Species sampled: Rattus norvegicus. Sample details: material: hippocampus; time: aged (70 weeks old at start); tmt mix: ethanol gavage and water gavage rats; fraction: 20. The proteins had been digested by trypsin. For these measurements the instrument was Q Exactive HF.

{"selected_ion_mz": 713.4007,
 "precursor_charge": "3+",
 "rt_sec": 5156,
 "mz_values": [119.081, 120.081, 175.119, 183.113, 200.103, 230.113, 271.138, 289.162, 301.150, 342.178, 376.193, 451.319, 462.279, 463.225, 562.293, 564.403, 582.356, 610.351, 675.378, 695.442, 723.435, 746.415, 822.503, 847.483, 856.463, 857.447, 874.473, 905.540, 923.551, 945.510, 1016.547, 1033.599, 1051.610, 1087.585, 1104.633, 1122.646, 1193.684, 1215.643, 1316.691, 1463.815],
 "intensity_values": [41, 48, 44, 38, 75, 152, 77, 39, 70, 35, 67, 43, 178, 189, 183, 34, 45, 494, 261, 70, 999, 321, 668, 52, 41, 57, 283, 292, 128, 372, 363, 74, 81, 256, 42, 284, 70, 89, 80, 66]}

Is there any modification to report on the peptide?
Yes. Modification entry: a TMTpro tag on the N-terminus.

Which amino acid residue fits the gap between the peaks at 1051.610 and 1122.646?
The gap comes to 71.036. The residue that fits is alanine (A), residue mass 71.037.

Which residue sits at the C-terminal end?
The residue is arginine (R).

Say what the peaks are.
immonium F at 120.081 | y1 at 175.119 | int QA at 200.103 | int TQ at 230.113 | int QAA at 271.138 | y3 at 289.162 | int TQA at 301.150 | int QAAA at 342.178 | y4 at 376.193 | y5 at 463.225 | y6 at 562.293 | a3 at 582.356 | b3 at 610.351 | y7 at 675.378 | a4 at 695.442 | b4 at 723.435 | y8 at 746.415 | b5 at 822.503 | y9-18 at 856.463 | y9-17 at 857.447 | y9 at 874.473 | b6-18 at 905.540 | b6 at 923.551 | y10 at 945.510 | y11 at 1016.547 | b7-18 at 1033.599 | b7 at 1051.610 | y12 at 1087.585 | b8-18 at 1104.633 | b8 at 1122.646 | b9 at 1193.684 | y13 at 1215.643 | y14 at 1316.691 | b12 at 1463.815

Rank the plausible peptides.
[TMTpro]-GTFLVTQAAAQALVSSGGR
Confidence in the match: confident, 99%

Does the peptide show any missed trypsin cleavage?
None were missed.

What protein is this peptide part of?
(3R)-3-hydroxyacyl-CoA dehydrogenase (Hsd17b8, Q6MGB5), residues 128 to 146.

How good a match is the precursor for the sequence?
The error is -0.6 ppm, given a calculated m/z of 713.4011.

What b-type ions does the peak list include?
b3, b4, b5, b6, b7, b8, b9 and b12.